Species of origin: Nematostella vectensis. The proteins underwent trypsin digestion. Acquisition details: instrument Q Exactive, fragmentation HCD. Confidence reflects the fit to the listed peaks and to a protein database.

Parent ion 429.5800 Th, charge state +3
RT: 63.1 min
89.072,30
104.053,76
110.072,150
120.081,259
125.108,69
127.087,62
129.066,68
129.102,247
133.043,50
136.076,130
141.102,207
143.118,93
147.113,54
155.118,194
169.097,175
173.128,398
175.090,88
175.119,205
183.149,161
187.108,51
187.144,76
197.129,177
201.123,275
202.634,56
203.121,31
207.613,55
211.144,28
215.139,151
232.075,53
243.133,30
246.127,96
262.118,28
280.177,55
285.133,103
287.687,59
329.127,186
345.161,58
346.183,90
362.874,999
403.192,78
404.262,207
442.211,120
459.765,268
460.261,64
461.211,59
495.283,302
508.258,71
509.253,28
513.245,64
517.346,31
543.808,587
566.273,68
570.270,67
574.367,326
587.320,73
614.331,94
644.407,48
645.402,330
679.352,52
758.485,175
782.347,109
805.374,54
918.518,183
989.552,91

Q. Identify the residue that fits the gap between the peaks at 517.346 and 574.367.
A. The spacing comes out at 57.021. That corresponds to glycine (G), residue mass 57.021.

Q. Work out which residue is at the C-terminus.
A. Arginine, i.e. R.

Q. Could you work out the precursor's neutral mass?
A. The m/z less the proton mass (1.00728), all multiplied by 3, is 1285.718 Da.

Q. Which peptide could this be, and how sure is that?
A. LSPAC[Carbamidomethyl]LAGITKR, near certain, 99%

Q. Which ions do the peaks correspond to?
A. y10^3 362.874, y10^2 543.808, a2 173.128, y6 645.402, y5 574.367, y9^2 495.283, b2 201.123, y8^2 459.765, y3 404.262, y1 175.119, int PAC[Carbamidomethyl] 329.127, y8 918.518, y7 758.485, int PAC[Carbamidomethyl]L 442.211, y9 989.552, y11^2 587.320, int PAC[Carbamidomethyl]LAG 570.270, int PAC[Carbamidomethyl]LA 513.245, y5^2 287.687, int AC[Carbamidomethyl]L 345.161, y3^2 202.634, immonium C(cam) 133.043, y4 517.346